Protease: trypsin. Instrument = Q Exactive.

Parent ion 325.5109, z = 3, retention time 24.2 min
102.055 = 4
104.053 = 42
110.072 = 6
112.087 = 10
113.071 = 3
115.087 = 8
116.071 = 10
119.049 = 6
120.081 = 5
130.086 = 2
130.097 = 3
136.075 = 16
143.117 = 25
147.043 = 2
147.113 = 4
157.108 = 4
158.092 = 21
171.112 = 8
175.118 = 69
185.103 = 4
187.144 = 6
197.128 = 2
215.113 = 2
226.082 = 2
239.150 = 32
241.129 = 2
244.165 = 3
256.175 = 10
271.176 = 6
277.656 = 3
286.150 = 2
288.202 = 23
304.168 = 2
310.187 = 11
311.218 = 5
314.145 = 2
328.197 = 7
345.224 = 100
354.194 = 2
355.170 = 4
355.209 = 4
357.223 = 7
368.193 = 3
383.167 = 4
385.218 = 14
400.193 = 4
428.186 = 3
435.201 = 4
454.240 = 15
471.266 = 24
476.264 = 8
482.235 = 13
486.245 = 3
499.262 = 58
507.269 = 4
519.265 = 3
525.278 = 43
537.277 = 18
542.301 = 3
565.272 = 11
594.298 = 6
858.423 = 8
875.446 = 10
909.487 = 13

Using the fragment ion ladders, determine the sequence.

The precursor is at m/z 325.5109, its charge is 3+, and its neutral mass is 973.511 Da.

y ladder, read from the C-terminal end, beginning with water plus a proton (19.018):
y1 175.118: +156.100 = R
y2 288.202: +113.084 = L/I
y3 345.224: +57.022 = G
y4 476.264: +131.040 = M
y 875.446: +399.182 = a stretch of undetermined residues
End of the y ladder to MH+: 99.07 = V

b series, read from the N-terminus, starting from a proton (1.007):
b2 256.175: +255.168 = maybe R + V; order not shown
b3 385.218: +129.043 = E
b4 499.262: +114.044 = N

From b 256.175, y 875.446 and the neutral mass: 156.10 = R

The assignment is VRENMGLR, and calculation gives its mass as 973.513 Da. The mass differences alone cannot distinguish L from I.

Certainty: 0.99
Explained peaks: 102.055 (immonium E), 104.053 (immonium M), 112.087 (immonium R-NH3), 143.117 (int. GL-CO), 157.108 (y1-H2O), 158.092 (y1-NH3), 171.112 (int. GL), 175.118 (y1), 239.150 (b2-NH3), 241.129 (b4-H2O(2+)), 256.175 (b2), 271.176 (y2-NH3), 286.150 (int. RE), 288.202 (y2), 328.197 (y3-NH3), 345.224 (y3), 357.223 (a3), 368.193 (b3-NH3), 385.218 (b3), 400.193 (int. REN), 471.266 (a4), 476.264 (y4), 482.235 (b4-NH3), 499.262 (b4), 858.423 (y7-NH3), 875.446 (y7)